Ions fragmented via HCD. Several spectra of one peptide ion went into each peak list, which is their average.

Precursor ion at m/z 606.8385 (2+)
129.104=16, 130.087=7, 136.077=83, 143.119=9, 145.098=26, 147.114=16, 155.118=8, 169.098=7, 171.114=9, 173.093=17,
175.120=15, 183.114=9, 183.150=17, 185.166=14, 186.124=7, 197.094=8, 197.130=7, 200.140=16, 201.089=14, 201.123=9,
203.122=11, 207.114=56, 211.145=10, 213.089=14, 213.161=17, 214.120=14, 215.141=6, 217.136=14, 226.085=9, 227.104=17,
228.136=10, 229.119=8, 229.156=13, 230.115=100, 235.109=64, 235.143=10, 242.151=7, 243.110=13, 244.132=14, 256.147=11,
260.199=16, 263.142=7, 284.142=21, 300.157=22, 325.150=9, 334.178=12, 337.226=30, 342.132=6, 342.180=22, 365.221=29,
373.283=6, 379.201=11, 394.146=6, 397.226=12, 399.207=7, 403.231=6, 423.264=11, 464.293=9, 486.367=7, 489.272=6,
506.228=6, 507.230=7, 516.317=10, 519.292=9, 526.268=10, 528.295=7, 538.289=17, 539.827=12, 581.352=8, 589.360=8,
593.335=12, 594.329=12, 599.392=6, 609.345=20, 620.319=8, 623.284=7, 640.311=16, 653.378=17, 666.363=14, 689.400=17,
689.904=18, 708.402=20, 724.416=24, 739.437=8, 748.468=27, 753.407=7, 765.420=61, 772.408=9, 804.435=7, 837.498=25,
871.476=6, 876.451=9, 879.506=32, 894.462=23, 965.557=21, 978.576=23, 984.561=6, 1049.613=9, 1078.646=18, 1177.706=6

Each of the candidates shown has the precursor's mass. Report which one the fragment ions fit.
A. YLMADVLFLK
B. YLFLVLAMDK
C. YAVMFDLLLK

C (YAVMFDLLLK). Matches among the b and y ions: 4 for A, 2 for B and 10 for C.

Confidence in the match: 0.99
Identified fragments:
| m/z | ion |
|---|---|
| 129.10 | y1-H2O |
| 130.09 | y1-NH3 |
| 136.08 | Imm-Y |
| 147.11 | y1 |
| 207.11 | a2 |
| 235.11 | b2 |
| 260.20 | y2 |
| 334.18 | b3 |
| 373.28 | y3 |
| 394.15 | int(MFD) |
| 486.37 | y4 |
| 489.27 | int(FDLL) |
| 507.23 | int(MFDL) |
| 748.47 | y6 |
| 879.51 | y7 |
| 978.58 | y8 |
| 1049.61 | y9 |